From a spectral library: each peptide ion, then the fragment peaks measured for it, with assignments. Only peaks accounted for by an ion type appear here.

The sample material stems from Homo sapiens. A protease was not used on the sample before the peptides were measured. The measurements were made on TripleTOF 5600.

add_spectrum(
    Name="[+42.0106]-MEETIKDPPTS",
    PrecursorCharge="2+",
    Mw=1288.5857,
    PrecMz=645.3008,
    peaks={102.053: (16, "immonium E"), 146.067: (16, "a1"), 174.058: (24, "b1"), 207.101: (19, "y2"), 303.097: (24, "b2"), 304.153: (21, "y3"), 342.126: (32, "EET-H2O internal"), 360.144: (11, "EET internal"), 383.194: (40, "y4-H2O"), 401.204: (100, "y4"), 432.147: (12, "b3"), 515.182: (29, "b4-H2O"), 533.196: (25, "b4"), 628.264: (32, "b5-H2O"), 636.296: (16, "parent-H2O++"), 757.412: (17, "y7"), 858.455: (26, "y8"), 871.381: (12, "b7-H2O"), 889.392: (50, "b7"), 986.471: (27, "b8"), 987.527: (15, "y9")}
)
Confidence in the match: secure, 99%

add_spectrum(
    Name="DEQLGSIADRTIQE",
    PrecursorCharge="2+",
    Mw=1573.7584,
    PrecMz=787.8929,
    peaks={217.083: (13, "a2"), 245.070: (18, "b2"), 258.112: (23, "y2-H2O"), 276.116: (14, "y2"), 373.135: (28, "b3"), 486.224: (16, "b4"), 630.270: (11, "b6"), 646.361: (11, "y5"), 725.328: (11, "b7-H2O"), 761.380: (11, "y6"), 832.417: (29, "y7"), 945.493: (26, "y8"), 1032.527: (15, "y9"), 1071.567: (23, "y10-H2O"), 1089.552: (100, "y10"), 1202.633: (35, "y11"), 1271.669: (11, "a12"), 1299.655: (38, "b12"), 1312.666: (10, "y12-H2O"), 1330.717: (10, "y12")}
)
Confidence in the match: secure, 99%